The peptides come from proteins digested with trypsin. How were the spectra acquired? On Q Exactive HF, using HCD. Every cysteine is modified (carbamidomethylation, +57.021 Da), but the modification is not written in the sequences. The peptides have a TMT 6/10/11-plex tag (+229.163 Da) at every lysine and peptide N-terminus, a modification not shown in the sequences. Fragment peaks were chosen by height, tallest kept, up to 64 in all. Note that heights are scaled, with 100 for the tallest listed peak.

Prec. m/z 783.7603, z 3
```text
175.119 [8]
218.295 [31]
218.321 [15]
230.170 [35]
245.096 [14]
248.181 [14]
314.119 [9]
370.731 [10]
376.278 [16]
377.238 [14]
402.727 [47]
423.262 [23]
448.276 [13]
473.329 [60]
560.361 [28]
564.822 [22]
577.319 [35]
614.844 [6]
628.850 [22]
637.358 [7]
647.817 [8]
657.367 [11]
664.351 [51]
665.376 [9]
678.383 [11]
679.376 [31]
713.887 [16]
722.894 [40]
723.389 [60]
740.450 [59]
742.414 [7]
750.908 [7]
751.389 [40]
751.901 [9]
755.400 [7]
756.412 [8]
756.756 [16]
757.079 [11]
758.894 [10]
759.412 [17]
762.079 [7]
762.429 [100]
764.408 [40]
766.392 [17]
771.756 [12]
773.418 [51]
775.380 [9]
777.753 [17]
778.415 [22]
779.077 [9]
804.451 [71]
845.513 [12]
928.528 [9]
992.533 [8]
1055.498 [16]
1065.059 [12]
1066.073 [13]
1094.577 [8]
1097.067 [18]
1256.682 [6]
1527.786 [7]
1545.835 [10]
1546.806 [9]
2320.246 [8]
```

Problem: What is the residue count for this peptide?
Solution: Residue count: 15.

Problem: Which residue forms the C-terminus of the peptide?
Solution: Lysine (K)

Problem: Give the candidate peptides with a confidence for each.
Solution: EKEPGEQTSTPM[Oxidation]SPK, 0.99

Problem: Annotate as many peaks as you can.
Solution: 376.278: y1, 473.329: y2, 560.361: y3, 804.451: y5, 402.727: y5(2+), 992.533: y7, 845.513: b3, 423.262: b3(2+), 564.822: b6(2+), 1256.682: b7, 628.850: b7(2+), 679.376: b8(2+), 722.894: b9(2+), 1545.835: b10, 773.418: b10(2+), 740.450: y5-64, 370.731: y5-64(2+), 928.528: y7-64, 713.887: b9-18(2+), 764.408: b10-18(2+), 762.429: p-64(3+), 777.753: p-18(3+), 230.170: cleaved tag, 723.389: b9(2+) 13C

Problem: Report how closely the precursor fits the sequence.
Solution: The expected m/z is 783.7573, making the error +3.8 ppm.

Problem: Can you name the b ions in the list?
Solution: b3, b6, b7, b8, b9 and b10.

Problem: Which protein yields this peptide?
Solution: Huntingtin (Htt, P51111), residues 1158 to 1172.